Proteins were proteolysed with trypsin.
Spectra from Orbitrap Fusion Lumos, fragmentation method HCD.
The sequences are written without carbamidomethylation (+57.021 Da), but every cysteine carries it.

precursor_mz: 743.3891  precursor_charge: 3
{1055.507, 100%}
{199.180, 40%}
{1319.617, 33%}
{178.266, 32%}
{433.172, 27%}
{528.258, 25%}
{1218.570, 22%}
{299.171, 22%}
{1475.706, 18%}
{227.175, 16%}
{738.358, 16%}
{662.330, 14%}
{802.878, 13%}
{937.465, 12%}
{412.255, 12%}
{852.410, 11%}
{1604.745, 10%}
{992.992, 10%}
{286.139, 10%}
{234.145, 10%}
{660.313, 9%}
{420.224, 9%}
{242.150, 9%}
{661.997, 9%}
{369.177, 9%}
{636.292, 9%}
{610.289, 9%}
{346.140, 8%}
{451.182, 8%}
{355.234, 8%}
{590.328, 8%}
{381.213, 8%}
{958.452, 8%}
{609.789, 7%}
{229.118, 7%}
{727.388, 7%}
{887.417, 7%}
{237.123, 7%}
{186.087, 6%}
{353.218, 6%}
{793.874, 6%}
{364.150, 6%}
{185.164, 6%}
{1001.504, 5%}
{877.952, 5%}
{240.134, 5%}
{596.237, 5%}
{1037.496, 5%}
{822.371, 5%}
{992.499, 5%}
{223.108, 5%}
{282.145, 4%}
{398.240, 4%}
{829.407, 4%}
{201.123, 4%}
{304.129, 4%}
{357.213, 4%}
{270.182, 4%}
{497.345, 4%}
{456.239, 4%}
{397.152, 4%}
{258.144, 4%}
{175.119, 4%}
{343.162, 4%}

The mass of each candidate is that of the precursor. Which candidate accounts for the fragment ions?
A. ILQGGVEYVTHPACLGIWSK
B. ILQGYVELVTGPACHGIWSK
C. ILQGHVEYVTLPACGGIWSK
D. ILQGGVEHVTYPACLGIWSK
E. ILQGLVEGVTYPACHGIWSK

Answer: E
Matching the b and y ions to the spectrum gives 8 for A, 13 for B, 8 for C, 8 for D and 22 for E.

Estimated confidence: almost certain, 99%
Peak assignments: int(QG) (186.09), a2 (199.18), int(VT) (201.12), b2 (227.18), int(VE) (229.12), y2 (234.15), int(GVT-H2O) (240.13), int(LQ) (242.15), int(GVT) (258.14), int(GLV) (270.18), int(VEG) (286.14), int(LQG) (299.17), b3 (355.23), int(QGLV) (398.24), b4 (412.26), y3 (420.22), y9(2+) (528.26), y5 (590.33), y10(2+) (609.79), y10(2+) iso1 (610.29), int(PACHGI) (636.29), y11(2+) (660.31), y6 (727.39), y13(2+) (738.36), y14-H2O(2+) (793.87), y14(2+) (802.88), y15(2+) (852.41), y7 (887.42), y17(2+) (937.47), y8 (958.45), y18(2+) (1001.50), y9-H2O (1037.50), y9 (1055.51), y10 (1218.57), y11 (1319.62), y13 (1475.71), y14 (1604.75)